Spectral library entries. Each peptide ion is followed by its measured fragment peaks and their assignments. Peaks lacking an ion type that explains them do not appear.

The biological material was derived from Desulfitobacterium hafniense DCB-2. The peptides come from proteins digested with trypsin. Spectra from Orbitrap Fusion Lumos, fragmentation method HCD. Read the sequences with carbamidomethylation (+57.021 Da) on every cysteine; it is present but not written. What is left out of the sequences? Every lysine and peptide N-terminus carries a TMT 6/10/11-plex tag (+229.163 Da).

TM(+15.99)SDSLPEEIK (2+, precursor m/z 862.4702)
> 230.172, int 999 whole tag
> 303.225, int 320 a1
> 331.220, int 192 b1
> 356.148, int 293 internal-PEE
> 376.279, int 578 y1
> 414.258, int 95 b2-CH4SO
> 489.364, int 355 y2
> 600.397, int 78 y3-H2O
> 616.319, int 558 b4-CH4SO
> 618.407, int 125 y3
> 703.352, int 473 b5-CH4SO
> 816.436, int 248 b6-CH4SO
> 844.504, int 653 y5
> 1042.533, int 73 b8-CH4SO
> 1043.537, int 83 b8-CH4SO isotope
> 1044.623, int 171 y7
> 1171.578, int 83 b9-CH4SO
Match probability: 0.99

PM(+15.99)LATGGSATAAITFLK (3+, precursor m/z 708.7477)
> 120.082, int 113 Imm-F
> 230.172, int 611 whole tag
> 376.278, int 744 y1
> 489.364, int 634 y2
> 636.432, int 566 y3
> 658.386, int 338 b4
> 737.482, int 999 y4
> 759.435, int 311 b5
> 873.475, int 185 b7
> 942.498, int 224 b8-H2O
> 960.508, int 165 b8
> 1274.676, int 145 b12
> 1635.877, int 158 b15
Match probability: 0.90
Next best: P(+15.99)MLATGGSATAAITFLK (0.10)

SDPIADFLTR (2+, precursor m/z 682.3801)
> 120.082, int 290 Imm-F
> 158.093, int 87 y1-NH3
> 175.120, int 274 y1
> 183.150, int 92 internal-PI-CO
> 211.145, int 75 internal-PI
> 230.172, int 513 whole tag
> 259.142, int 127 y2-NH3
> 276.168, int 53 y2
> 317.205, int 107 b1
> 397.211, int 85 internal-DPIA
> 432.233, int 724 b2
> 529.286, int 120 b3
> 536.323, int 577 y4
> 614.375, int 60 a4
> 642.371, int 101 b4
> 713.408, int 76 b5
> 828.435, int 541 b6
> 932.525, int 999 y8
> 947.509, int 62 a7
> 975.504, int 142 b7
Match probability: 0.99